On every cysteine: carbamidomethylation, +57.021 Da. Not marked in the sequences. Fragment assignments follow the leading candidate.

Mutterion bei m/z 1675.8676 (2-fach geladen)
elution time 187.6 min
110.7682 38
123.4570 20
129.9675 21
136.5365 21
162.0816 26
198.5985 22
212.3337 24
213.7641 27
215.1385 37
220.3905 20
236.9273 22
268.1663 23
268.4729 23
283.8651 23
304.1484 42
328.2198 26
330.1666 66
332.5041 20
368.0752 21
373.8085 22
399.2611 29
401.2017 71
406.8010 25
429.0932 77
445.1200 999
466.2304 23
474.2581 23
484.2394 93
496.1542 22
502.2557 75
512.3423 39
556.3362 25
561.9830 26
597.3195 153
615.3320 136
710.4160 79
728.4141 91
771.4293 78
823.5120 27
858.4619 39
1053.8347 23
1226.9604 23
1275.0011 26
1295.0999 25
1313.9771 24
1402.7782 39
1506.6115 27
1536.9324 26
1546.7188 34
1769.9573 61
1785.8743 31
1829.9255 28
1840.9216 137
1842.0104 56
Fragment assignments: 771.43: y8, 858.46: y9 +S, 1840.92: y18, 330.17: b3 +TDI, 401.20: b4 +A, 502.26: b5 +T, 615.33: b6 +L, 728.41: b7 +L, 484.24: b5-H2O, 597.32: b6-H2O, 710.42: b7-H2O, 823.51: b8-H2O, 474.26: a5, 328.22: int TLL, 399.26: int IATL
Sequence: TDIATLLIPAITTADAGFYLCVATSPAGTAQAR
Assignment confidence: 90%
Modifications: only the fixed ones | Molecular formula: C148H240N38O48S | Precursor mass error: -0.6 ppm | Share of listed intensity explained: 35% | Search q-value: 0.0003 | Organism: Homo sapiens

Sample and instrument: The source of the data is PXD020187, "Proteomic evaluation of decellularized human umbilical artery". Taxonomy: Homo sapiens. Conditions of this sample: material: umbilical artery; treatment: decellularized (CHAPS then SDS detergent). Digestion of the proteins employed trypsin. Acquisition details: instrument LTQ, fragmentation HCD.